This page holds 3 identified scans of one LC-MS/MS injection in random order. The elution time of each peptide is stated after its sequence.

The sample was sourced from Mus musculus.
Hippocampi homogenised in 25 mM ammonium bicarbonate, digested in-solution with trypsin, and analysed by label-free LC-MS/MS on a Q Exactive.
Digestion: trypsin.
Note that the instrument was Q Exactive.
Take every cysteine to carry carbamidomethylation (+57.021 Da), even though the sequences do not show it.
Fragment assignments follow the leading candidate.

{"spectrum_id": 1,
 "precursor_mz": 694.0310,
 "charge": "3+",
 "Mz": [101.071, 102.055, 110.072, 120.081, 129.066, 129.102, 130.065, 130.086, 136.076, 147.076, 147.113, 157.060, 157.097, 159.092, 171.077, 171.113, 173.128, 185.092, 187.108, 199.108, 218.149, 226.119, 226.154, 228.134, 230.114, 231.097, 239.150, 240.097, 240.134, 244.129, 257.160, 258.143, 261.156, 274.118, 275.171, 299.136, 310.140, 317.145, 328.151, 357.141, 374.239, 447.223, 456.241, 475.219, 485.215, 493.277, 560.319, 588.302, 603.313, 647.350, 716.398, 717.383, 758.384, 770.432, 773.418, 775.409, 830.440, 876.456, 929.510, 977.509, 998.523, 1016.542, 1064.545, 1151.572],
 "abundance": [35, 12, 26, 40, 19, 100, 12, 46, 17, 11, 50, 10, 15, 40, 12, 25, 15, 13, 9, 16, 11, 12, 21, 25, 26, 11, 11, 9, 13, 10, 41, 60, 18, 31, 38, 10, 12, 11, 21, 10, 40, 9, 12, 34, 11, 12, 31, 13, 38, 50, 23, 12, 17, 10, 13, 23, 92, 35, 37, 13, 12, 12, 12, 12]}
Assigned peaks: [(147.113, "y1 +K"), (275.171, "y2 +Q"), (374.239, "y3 +V"), (560.319, "y4 +W"), (647.350, "y5 +S"), (775.409, "y6 +Q"), (876.456, "y7 +T"), (977.509, "y8 +T"), (1064.545, "y9 +S"), (1151.572, "y10 +S"), (226.154, "b2 +KP"), (456.241, "b4 +TE"), (603.313, "b5 +F"), (716.398, "b6 +I"), (773.418, "b7 +G"), (830.440, "b8 +G"), (929.510, "b9 +V"), (1016.542, "b10 +S"), (129.102, "y1-18"), (130.086, "y1-17"), (257.160, "y2-18"), (258.143, "y2-17"), (758.384, "y6-17"), (998.523, "b10-18"), (157.097, "internal GV"), (171.113, "internal IG"), (187.108, "internal VS"), (199.108, "internal PT"), (226.119, "internal GVS-18"), (228.134, "internal VQ"), (230.114, "internal TQ"), (231.097, "internal TE"), (244.129, "internal GVS"), (274.118, "internal SW"), (299.136, "internal TQS-18"), (310.140, "internal PTE-18"), (317.145, "internal TQS"), (328.151, "internal PTE"), (447.223, "internal EFIG"), (475.219, "internal PTEF"), (588.302, "internal PTEFI"), (101.071, "imm. Q"), (102.055, "imm. E"), (120.081, "imm. F"), (159.092, "imm. W")]
ID: KPTEFIGGVSSTTQSWVQK - 99%
Retention time: 51.4 min

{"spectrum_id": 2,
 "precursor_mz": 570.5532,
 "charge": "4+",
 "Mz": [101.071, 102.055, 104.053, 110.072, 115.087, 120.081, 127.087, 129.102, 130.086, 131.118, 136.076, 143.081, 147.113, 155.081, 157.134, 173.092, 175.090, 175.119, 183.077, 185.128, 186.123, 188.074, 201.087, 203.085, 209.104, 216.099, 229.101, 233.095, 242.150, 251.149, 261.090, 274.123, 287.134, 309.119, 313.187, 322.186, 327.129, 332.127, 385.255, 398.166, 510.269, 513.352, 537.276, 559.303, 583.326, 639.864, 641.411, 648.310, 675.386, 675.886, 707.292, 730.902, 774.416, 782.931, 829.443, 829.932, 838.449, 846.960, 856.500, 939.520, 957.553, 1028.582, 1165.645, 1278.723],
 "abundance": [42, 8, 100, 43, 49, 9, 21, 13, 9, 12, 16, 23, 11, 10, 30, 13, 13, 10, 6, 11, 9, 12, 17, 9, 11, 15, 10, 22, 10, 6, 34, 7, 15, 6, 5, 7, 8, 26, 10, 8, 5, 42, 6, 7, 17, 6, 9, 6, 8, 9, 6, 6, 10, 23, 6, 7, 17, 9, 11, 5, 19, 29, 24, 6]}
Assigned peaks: [(147.113, "y1 +K"), (513.352, "y4 +PLR"), (641.411, "y5 +Q"), (856.500, "y7 +SQ"), (957.553, "y8 +T"), (1028.582, "y9 +A"), (1165.645, "y10 +H"), (583.326, "y10^2+"), (1278.723, "y11 +L"), (639.864, "y11^2+"), (675.386, "y12^2+ +A"), (782.931, "y14^2+ +SQ"), (846.960, "y15^2+ +Q"), (143.081, "b2 +AA"), (274.123, "b3 +M"), (129.102, "y1-18"), (130.086, "y1-17"), (730.902, "y13-17^2+"), (774.416, "y14-17^2+"), (838.449, "y15-17^2+"), (115.087, "a2"), (155.081, "internal AT-18"), (157.134, "internal AL-28"), (173.092, "internal AT"), (175.090, "internal AM-28"), (183.077, "internal EA-18"), (185.128, "internal AL"), (201.087, "internal EA"), (203.085, "internal AM"), (209.104, "internal HA"), (216.099, "internal QS"), (233.095, "internal ME-28"), (242.150, "internal LQ"), (251.149, "internal LH"), (261.090, "internal ME"), (287.134, "internal SQA"), (313.187, "internal ALQ"), (322.186, "internal ALH"), (332.127, "internal AME"), (101.071, "imm. Q"), (102.055, "imm. E"), (104.053, "imm. M"), (110.072, "imm. H"), (675.886, "y12^2+ M+1")]
ID: AAMEALQSQALHATSQQPLRK - 99%
Retention time: 45.3 min

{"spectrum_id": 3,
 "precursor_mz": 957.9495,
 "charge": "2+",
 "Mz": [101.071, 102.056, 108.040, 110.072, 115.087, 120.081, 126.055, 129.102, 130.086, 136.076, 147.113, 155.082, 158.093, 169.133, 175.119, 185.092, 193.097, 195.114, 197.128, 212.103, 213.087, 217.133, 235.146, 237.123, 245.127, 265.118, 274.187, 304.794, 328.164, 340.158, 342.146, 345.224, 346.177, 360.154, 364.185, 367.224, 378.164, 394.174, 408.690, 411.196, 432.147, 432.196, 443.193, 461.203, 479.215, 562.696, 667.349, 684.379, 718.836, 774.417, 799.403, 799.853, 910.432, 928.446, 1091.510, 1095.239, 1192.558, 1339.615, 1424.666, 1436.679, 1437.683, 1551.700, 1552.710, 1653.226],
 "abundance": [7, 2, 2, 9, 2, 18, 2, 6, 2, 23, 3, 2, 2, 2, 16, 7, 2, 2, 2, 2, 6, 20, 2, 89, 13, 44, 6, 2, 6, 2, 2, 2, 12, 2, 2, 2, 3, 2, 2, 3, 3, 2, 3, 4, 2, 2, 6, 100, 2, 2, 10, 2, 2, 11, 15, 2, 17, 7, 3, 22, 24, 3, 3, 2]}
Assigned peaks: [(175.119, "y1 +R"), (274.187, "y2 +V"), (345.224, "y3 +A"), (684.379, "y6 +PNQ"), (799.403, "y7 +D"), (928.446, "y8 +E"), (1091.510, "y9 +Y"), (1192.558, "y10 +T"), (1339.615, "y11 +F"), (1436.679, "y12 +P"), (718.836, "y12^2+"), (1551.700, "y13 +D"), (265.118, "b2 +TY"), (364.185, "b3 +V"), (479.215, "b4 +D"), (158.093, "y1-17"), (667.349, "y6-17"), (910.432, "y8-18"), (346.177, "b3-18"), (461.203, "b4-18"), (237.123, "a2"), (185.092, "internal DP-28"), (212.103, "internal PN"), (213.087, "internal DP"), (217.133, "internal PF-28"), (245.127, "internal PF"), (340.158, "internal PNQ"), (360.154, "internal DPF"), (378.164, "internal YVD"), (411.196, "internal PNQA"), (101.071, "imm. Q"), (102.056, "imm. E"), (120.081, "imm. F"), (136.076, "imm. Y"), (1437.683, "y12 M+1"), (1552.710, "y13 M+1")]
ID: TYVDPFTYEDPNQAVR - 99%
Retention time: 59.7 min